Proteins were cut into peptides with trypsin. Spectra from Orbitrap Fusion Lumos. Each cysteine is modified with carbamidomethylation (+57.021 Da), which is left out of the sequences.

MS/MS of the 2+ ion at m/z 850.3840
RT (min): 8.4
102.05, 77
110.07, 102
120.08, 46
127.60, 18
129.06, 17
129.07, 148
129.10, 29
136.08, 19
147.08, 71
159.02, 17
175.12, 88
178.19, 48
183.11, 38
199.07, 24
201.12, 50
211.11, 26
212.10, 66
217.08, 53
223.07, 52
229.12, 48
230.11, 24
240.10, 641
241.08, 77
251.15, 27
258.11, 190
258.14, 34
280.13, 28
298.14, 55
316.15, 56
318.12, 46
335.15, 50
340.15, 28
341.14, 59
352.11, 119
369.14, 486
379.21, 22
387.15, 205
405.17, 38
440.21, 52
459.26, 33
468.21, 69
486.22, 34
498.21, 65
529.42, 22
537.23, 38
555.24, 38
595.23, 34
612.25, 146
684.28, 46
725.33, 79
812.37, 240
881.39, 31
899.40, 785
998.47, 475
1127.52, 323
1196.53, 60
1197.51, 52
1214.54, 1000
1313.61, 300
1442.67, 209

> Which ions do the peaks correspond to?
175.12 [y1], 335.15 [y2], 498.21 [y3], 612.25 [y4], 725.33 [y5], 812.37 [y6], 899.40 [y7], 998.47 [y8], 1127.52 [y9], 1214.54 [y10], 1313.61 [y11], 258.11 [b2], 387.15 [b3], 486.22 [b4], 318.12 [y2-NH3], 595.23 [y4-NH3], 881.39 [y7-H2O], 1196.53 [y10-H2O], 1197.51 [y10-NH3], 240.10 [b2-H2O], 241.08 [b2-NH3], 369.14 [b3-H2O], 468.21 [b4-H2O], 555.24 [b5-H2O], 684.28 [b6-H2O], 102.05 [a1], 230.11 [a2], 183.11 [int SL-H2O], 199.07 [int SE-H2O], 201.12 [int SL], 211.11 [int EV-H2O], 217.08 [int SE], 229.12 [int EV], 298.14 [int EVS-H2O], 316.15 [int EVS], 136.08 [immonium Y]

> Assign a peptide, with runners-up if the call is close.
EQEVSEVSSLNYCR (prob. 0.99)

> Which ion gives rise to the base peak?
m/z 1214.54 is assigned as y10, that is, the last 10 residues (SEVSSLNYCR), charge 1+.

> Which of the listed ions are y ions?
y1, y2, y3, y4, y5, y6, y7, y8, y9, y10 and y11.